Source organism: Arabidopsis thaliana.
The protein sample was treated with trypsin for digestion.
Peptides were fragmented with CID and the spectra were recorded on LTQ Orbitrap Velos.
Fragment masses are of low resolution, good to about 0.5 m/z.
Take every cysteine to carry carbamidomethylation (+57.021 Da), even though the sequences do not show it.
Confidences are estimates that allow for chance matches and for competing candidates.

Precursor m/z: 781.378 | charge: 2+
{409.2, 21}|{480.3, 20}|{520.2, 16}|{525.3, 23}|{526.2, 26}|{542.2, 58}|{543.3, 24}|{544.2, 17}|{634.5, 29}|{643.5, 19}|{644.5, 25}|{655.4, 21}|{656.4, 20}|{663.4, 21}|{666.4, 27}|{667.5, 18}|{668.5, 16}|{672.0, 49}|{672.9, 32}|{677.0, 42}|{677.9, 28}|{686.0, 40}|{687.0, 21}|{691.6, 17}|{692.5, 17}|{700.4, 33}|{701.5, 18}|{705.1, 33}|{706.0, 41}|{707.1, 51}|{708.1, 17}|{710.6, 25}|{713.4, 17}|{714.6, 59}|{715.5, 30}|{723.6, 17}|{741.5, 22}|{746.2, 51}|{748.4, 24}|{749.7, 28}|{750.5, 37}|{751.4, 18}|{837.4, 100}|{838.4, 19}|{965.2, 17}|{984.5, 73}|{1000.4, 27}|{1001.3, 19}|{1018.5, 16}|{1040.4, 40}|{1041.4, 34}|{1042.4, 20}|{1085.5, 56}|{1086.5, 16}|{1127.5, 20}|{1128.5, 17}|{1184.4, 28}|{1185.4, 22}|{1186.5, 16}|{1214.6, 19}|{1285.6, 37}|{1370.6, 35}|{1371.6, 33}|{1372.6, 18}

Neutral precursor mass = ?
1560.741 Da, which is the difference m/z − 1.00728 multiplied by 2.

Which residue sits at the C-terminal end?
R, arginine.

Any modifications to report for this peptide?
No.

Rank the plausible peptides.
YLAETFGNWASFR, 99%

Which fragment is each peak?
y3 at 409.2 | y4 at 480.3 | y11 2+ at 643.5 | y5 at 666.4 | y7 at 837.4 | y7 13C at 838.4 | y8 at 984.5 | y9 at 1085.5 | y9 13C at 1086.5 | y10 at 1214.6 | y11 at 1285.6